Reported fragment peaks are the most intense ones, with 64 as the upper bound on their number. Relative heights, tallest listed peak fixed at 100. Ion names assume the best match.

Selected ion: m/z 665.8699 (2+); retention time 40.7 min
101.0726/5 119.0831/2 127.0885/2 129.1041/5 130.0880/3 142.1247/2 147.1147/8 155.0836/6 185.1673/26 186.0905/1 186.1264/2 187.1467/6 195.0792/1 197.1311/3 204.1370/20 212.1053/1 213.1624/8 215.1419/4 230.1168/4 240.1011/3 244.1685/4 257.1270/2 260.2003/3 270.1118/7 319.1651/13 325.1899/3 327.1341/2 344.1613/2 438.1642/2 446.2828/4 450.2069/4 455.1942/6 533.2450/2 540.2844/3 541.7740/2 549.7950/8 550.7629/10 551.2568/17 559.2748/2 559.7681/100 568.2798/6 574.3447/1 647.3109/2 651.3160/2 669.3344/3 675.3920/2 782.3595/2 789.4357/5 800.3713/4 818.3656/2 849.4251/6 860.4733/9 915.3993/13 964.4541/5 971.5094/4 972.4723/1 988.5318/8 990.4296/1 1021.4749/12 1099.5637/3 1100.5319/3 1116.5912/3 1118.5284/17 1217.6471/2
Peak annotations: y1 +K (147.1147), y2 +L (260.2003), y3 +W (446.2828), y4 +Q (574.3447), y5 +T (675.3920), y6 +N (789.4357), y7 +A (860.4733), y8 +Q (988.5318), y9 +Q (1116.5912), y10 +T (1217.6471), b2 +IT (215.1419), y1-H2O (129.1041), y1-NH3 (130.0880), y8-NH3 (971.5094), y9-NH3 (1099.5637), y9-H2O^2 (549.7950), b2-H2O (197.1311), b3-H2O (325.1899), a2 (187.1467), imm(Q) (101.0726)
Putative IDs:
1. ITQQANTQWLK: 0.99
Mods: none | Formula: C59H95N17O18 | Calculated monoisotopic mass: 1329.7041 Da | Matched intensity: 21% | Bond coverage: 10 of 10 | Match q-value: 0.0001 | From protein: dextransucrase (KIJ07_01180, A0ABS7V231) | Residues: 398-408 | Protein's organism: Leuconostoc gelidum | Precursor neutral mass: 1329.725 Da

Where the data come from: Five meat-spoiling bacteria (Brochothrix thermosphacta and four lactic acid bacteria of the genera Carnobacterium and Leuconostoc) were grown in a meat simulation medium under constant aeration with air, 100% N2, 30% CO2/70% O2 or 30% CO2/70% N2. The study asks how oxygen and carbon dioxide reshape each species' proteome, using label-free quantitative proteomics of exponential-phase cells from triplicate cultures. Conditions of this sample: material: bacterial cells; medium: meat simulation medium; time: exponential growth phase. Enzyme: trypsin. The measurements used Q Exactive HF-X as the mass spectrometer and HCD for fragmentation.